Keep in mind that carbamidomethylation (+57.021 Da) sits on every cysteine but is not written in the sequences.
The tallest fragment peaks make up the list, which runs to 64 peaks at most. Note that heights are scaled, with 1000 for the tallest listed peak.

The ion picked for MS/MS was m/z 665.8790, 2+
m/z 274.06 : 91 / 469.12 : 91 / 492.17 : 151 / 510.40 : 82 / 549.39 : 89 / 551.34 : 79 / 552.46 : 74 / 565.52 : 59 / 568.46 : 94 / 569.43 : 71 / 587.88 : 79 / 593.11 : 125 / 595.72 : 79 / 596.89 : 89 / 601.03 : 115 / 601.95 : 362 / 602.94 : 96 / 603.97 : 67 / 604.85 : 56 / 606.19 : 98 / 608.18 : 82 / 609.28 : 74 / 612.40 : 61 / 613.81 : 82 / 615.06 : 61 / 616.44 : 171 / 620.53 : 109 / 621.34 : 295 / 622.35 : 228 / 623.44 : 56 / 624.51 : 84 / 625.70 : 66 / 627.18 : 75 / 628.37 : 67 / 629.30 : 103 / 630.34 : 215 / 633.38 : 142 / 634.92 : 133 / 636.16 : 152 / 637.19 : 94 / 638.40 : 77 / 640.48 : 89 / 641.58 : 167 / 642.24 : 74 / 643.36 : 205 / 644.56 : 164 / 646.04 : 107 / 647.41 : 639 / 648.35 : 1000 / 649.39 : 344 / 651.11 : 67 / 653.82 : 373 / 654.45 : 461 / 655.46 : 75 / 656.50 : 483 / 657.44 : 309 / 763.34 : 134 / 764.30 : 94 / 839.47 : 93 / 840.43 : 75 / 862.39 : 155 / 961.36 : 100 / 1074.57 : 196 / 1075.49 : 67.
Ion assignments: 492.17 [y(5)]; 763.34 [y(8) +VGD]; 862.39 [y(9) +V]; 961.36 [y(10) +V]; 1074.57 [y(11) +L]; 601.95 [y(12)^2+ +K]; 469.12 [b(4)]; 568.46 [b(5) +V]; 839.47 [b(8) +VGD]; 551.34 [b(5)-17]; 656.50 [prec-18^2+]; 1075.49 [y(11) isotope]
Best candidate: KKLVVVGDGACGK
Probability correct: 99%
Chemical formula: C57H103N17O17S | Theoretical neutral mass: 1329.7439 Da | Mass error: -0.3 ppm | Share of listed intensity explained: 20% | Bond coverage: 6 of 12 | Protein match: Rho-related GTP-binding protein RhoB (Rhob, P62746) | Taxon: Mus musculus

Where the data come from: The sample material stems from Mus musculus. The digestion used trypsin. Data acquired on Orbitrap Fusion ETD. Fragments were measured at unit resolution, so match them within 0.5 m/z.